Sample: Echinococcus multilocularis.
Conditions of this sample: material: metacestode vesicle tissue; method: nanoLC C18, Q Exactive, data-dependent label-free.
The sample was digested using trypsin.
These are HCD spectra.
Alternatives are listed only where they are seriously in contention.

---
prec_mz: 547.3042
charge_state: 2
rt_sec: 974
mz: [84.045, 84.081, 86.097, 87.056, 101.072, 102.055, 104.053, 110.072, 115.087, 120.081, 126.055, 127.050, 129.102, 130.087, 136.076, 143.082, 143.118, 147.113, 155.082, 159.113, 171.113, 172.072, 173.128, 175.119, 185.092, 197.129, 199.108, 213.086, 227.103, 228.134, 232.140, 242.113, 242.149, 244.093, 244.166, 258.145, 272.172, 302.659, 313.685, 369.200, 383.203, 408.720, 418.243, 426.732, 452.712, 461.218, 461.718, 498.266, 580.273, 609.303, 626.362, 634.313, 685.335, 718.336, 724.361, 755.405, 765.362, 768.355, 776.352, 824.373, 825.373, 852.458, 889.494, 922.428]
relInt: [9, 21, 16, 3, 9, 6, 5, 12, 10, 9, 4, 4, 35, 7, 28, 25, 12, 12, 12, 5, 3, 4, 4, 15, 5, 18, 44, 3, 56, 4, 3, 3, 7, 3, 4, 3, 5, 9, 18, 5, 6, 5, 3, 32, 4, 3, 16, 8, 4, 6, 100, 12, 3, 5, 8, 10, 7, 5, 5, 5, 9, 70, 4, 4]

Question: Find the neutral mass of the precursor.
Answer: 1092.594 Da, obtained as 2 × (m/z − 1.00728).

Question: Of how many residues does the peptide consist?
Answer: 10 residues in total.

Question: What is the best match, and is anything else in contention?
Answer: AAVPEPERPK
Confidence in the match: confident

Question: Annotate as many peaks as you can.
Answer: 626.362 [y5], 852.458 [y7], 129.102 [y1-H2O], 426.732 [y7^2], 143.082 [b2], 84.081 [imm K-NH3], 313.685 [y5^2], 147.113 [y1], 755.405 [y6], 115.087 [a2], 84.045 [imm E-H2O], 242.149 [b3], 130.087 [y1-NH3], 609.303 [internal PEPER], 102.055 [imm E], 383.203 [internal PER], 369.200 [y6-H2O^2], 244.166 [y2]

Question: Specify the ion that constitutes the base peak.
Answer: m/z 626.362 is identified as y5, representing the last 5 residues (PERPK), charge 1+.

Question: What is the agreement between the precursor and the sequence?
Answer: The expected m/z is 547.3037, making the error +1.0 ppm.

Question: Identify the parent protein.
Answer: Estrogen regulated protein EP45 (serpin3Emu, A0A068YBJ6), residues 12 to 21.